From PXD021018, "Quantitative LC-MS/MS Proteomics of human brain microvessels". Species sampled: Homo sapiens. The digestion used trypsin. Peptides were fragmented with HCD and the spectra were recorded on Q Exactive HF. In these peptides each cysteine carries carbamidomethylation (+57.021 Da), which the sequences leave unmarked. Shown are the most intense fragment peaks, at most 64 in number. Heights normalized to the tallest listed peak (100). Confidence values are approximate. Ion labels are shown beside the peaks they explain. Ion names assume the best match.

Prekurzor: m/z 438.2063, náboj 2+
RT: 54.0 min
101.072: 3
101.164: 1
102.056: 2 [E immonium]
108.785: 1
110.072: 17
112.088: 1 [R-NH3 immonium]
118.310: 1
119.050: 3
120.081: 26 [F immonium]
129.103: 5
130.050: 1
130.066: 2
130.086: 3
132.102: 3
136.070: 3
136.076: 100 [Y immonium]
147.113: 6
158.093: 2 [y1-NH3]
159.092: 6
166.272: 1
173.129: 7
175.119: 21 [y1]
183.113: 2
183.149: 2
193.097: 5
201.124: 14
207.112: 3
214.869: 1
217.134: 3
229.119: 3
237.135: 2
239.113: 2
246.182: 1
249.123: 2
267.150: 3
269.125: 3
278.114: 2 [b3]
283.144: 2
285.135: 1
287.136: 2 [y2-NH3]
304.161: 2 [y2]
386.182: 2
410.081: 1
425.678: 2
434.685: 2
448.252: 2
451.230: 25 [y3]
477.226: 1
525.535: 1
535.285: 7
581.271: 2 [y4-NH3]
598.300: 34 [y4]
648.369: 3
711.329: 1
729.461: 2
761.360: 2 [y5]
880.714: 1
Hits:
  GGYFFER (0.98)
Modified residues: none; Molecular formula: C42H54N10O11; Calculated monoisotopic mass: 874.3974 Da; Precursor error: +0.8 ppm; Intensity explained: 61%; Bonds covered: 5 of 6; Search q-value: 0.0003; From protein: Cell migration-inducing and hyaluronan-binding protein (CEMIP, Q8WUJ3); Observed mass: 874.398 Da; Termini: one end was not made by the enzyme